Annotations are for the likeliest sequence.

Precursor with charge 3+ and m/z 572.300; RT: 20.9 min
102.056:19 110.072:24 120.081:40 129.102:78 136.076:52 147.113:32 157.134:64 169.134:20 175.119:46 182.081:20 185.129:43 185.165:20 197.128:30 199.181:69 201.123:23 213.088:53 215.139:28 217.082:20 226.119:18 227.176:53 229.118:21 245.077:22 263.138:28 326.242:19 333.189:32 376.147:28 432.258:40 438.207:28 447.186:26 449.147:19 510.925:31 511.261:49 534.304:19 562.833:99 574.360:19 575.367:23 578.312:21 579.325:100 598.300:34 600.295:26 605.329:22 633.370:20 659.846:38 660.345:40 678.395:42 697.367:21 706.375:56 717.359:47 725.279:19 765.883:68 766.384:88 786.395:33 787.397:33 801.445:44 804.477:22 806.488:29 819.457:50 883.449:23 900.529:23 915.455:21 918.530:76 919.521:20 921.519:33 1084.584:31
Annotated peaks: {"y1+": 175.119, "y3+": 333.189, "y4+": 432.258, "y5+": 579.325, "y6+": 678.395, "y7+": 806.488, "y8+": 921.519, "y9+": 1084.584, "y10++": 578.312, "y11++": 659.846, "y12++": 717.359, "y13++": 765.883, "y13+++": 510.925, "b2+": 185.129, "a2+": 157.134, "int APDY": 447.186, "int PDYAYD": 725.279, "Imm-F": 120.081, "Imm-Y": 136.076, "y13+++ isotope": 511.261, "y11++ isotope": 660.345, "y13++ isotope": 766.384}
Best match: LAPDYAYDKVFVASR (99%)
Modifications: none
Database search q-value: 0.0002
From protein: Outer membrane protein assembly factor BamB (bamB, Q9KTW8)
Location: 61-75
Protein's organism: Vibrio cholerae
Neutral mass: 1713.878 Da
Residues the ladder does not order: L1-A2, A13-S14

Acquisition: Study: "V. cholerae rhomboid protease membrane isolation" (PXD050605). The sample material stems from Vibrio cholerae O1 biovar El Tor str. N16961. The protease here was trypsin. The experiment used Orbitrap Fusion Lumos as its mass spectrometer.